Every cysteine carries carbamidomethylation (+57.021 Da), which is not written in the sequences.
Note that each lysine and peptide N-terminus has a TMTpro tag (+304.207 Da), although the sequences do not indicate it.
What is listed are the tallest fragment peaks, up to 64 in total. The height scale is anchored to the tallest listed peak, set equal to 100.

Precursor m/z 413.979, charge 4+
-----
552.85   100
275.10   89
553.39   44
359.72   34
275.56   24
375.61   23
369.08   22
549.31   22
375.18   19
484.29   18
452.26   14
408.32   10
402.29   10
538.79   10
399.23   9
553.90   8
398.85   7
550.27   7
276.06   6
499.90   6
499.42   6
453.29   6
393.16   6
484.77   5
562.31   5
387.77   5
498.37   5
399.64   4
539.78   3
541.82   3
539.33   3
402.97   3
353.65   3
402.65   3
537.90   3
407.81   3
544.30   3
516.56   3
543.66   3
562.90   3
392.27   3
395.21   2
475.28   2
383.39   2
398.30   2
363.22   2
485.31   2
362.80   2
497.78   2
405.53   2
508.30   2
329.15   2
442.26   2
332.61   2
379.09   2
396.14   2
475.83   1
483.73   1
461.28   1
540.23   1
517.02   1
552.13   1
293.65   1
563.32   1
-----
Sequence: RPPGAPSHPGGYR
Confidence in the match: 0.95
Formula: C67[13C]7H114N22[15N]2O19; Calculated mass: 1651.8868 Da; Intensity explained: 47%; Backbone bonds with an ion: 4 of 12; Neutral mass: 1651.887 Da; Order not fixed by the main ion series: R1-S7, G11-R13
Peak annotations:
-----
552.85   100 = b8++
275.10   89 = y5++
553.39   44 = unassigned
359.72   34 = unassigned
275.56   24 = unassigned
375.61   23 = unassigned
369.08   22 = b8+++
549.31   22 = y5
375.18   19 = unassigned
484.29   18 = b7++
452.26   14 = y4
408.32   10 = unassigned
402.29   10 = unassigned
538.79   10 = unassigned
399.23   9 = unassigned
553.90   8 = unassigned
398.85   7 = unassigned
550.27   7 = y5 isotope
276.06   6 = unassigned
499.90   6 = unassigned
499.42   6 = unassigned
453.29   6 = y4 isotope
393.16   6 = unassigned
484.77   5 = unassigned
562.31   5 = unassigned
387.77   5 = unassigned
498.37   5 = unassigned
399.64   4 = unassigned
539.78   3 = unassigned
541.82   3 = unassigned
539.33   3 = unassigned
402.97   3 = unassigned
353.65   3 = unassigned
402.65   3 = unassigned
537.90   3 = unassigned
407.81   3 = unassigned
544.30   3 = unassigned
516.56   3 = unassigned
543.66   3 = unassigned
562.90   3 = unassigned
392.27   3 = unassigned
395.21   2 = y3
475.28   2 = unassigned
383.39   2 = unassigned
398.30   2 = unassigned
363.22   2 = unassigned
485.31   2 = unassigned
362.80   2 = unassigned
497.78   2 = unassigned
405.53   2 = unassigned
508.30   2 = unassigned
329.15   2 = unassigned
442.26   2 = unassigned
332.61   2 = unassigned
379.09   2 = unassigned
396.14   2 = unassigned
475.83   1 = unassigned
483.73   1 = unassigned
461.28   1 = unassigned
540.23   1 = unassigned
517.02   1 = unassigned
552.13   1 = unassigned
293.65   1 = unassigned
563.32   1 = unassigned
-----

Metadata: organism=Streptomyces formicae. The proteins underwent trypsin digestion. Fragmentation was carried out by CID, with Orbitrap Eclipse as the instrument. MS2 resolution: low (0.5 m/z tolerance).